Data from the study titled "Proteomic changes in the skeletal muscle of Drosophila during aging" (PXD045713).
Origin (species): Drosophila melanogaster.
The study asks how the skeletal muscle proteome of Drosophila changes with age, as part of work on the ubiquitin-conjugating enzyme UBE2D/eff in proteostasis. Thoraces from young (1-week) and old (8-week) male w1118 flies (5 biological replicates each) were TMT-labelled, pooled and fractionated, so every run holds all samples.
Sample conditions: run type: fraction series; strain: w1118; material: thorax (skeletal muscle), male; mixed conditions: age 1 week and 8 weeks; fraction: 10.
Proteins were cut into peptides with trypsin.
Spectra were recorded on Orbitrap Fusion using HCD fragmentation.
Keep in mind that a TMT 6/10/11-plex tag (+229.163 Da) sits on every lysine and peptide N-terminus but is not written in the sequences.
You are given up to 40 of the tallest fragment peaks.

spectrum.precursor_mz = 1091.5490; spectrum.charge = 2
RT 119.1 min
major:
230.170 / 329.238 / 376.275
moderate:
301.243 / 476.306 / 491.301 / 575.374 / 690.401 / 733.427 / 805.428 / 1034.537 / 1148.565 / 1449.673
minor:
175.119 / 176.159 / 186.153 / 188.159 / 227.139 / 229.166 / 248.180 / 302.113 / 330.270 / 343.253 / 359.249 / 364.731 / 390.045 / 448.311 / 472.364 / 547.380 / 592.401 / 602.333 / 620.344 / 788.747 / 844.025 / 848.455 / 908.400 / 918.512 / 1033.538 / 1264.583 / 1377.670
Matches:
* VFVDDLDDWDLEDK	confident
Molecular formula: C93[13C]8H150N18[15N]2O33; Calculated mass: 2181.0883 Da; Share of listed intensity explained: 92%; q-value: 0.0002; From protein: DE-cadherin (shg, Q24298); Location: 860-873; Species: Drosophila melanogaster; Measured neutral mass: 2181.083 Da; Residues the ladder does not order: none
Fragment annotation:
m/z 230.170: whole tag
m/z 301.243: a1
m/z 302.113: internal-DW
m/z 329.238: b1
m/z 359.249: y1-NH3
m/z 376.275: y1
m/z 448.311: a2
m/z 476.306: b2
m/z 491.301: y2
m/z 547.380: a3
m/z 575.374: b3
m/z 602.333: y3-H2O
m/z 620.344: y3
m/z 690.401: b4
m/z 733.427: y4
m/z 805.428: b5
m/z 848.455: y5
m/z 918.512: b6
m/z 1033.538: b7
m/z 1034.537: y6
m/z 1148.565: b8
m/z 1264.583: y8
m/z 1377.670: y9
m/z 1449.673: b10